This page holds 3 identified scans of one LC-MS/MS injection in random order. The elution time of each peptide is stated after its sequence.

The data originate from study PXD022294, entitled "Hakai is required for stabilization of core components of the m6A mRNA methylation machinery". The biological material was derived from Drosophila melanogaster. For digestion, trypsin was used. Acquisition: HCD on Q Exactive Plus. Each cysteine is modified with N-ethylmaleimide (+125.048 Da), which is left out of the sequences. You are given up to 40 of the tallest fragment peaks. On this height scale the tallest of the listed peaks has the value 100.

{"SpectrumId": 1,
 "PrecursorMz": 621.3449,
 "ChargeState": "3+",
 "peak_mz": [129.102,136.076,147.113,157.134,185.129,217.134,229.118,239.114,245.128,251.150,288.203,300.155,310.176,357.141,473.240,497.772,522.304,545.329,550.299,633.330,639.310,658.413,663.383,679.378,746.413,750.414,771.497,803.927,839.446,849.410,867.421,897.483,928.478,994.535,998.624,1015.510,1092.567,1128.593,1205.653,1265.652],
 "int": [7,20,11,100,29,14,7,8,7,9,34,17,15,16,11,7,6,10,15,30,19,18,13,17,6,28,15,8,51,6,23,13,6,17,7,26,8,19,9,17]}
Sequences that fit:
#1 AIADLIHLSVENIYYK 90%
Ion assignments:
- 129.102: y1-18
- 136.076: Imm-Y
- 147.113: y1
- 157.134: a2
- 185.129: b2
- 229.118: internal DL
- 251.150: internal IH
- 300.155: internal IAD
- 310.176: y2
- 473.240: y3
- 633.330: y10(2+)
- 746.413: y12(2+)
- 803.927: y13(2+)
- 839.446: y14(2+)
- 928.478: y7
- 1015.510: y8
- 1128.593: y9
- 1265.652: y10
Recorded at 210.6 min

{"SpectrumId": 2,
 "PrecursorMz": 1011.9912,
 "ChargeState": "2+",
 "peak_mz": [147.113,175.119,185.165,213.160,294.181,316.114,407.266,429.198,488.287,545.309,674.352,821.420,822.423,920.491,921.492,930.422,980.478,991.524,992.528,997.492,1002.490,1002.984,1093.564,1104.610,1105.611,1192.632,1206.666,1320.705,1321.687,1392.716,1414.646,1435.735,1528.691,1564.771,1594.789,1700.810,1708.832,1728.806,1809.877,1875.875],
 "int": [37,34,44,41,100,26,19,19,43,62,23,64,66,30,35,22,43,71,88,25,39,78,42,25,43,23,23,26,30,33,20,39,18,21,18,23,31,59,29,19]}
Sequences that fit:
#1 DAELW[+15.9949]AEVLSESNPYKR 90%
Ion assignments:
- 175.119: y1
- 316.114: b3
- 429.198: b4
- 930.422: b8
- 980.478: y8
- 1002.984: precursor-18(2+)
- 1093.564: y9
- 1192.632: y10
- 1321.687: y11
- 1392.716: y12
- 1594.789: y13
Recorded at 184.7 min

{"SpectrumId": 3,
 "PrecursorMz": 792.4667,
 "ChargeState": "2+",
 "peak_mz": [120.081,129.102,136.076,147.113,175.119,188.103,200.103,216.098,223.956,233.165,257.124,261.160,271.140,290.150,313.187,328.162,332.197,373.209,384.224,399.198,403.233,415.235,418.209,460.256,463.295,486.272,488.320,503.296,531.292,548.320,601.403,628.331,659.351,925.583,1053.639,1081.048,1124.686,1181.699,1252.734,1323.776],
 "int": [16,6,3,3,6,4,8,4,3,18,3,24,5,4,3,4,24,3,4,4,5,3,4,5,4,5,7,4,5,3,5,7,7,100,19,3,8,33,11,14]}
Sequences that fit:
#1 LFAAGAQPQVLTLVR 99%
Ion assignments:
- 120.081: Imm-F
- 175.119: y1
- 200.103: internal AQ
- 233.165: a2
- 257.124: internal GAQ
- 261.160: b2
- 271.140: internal AAGA
- 290.150: internal FAA
- 328.162: internal AGAQ
- 332.197: b3
- 403.233: b4
- 460.256: b5
- 463.295: y8(2+)
- 488.320: y4
- 503.296: a6
- 531.292: b6
- 601.403: y5
- 659.351: b7
- 925.583: y8
- 1053.639: y9
- 1124.686: y10
- 1181.699: y11
- 1252.734: y12
- 1323.776: y13
Recorded at 178.2 min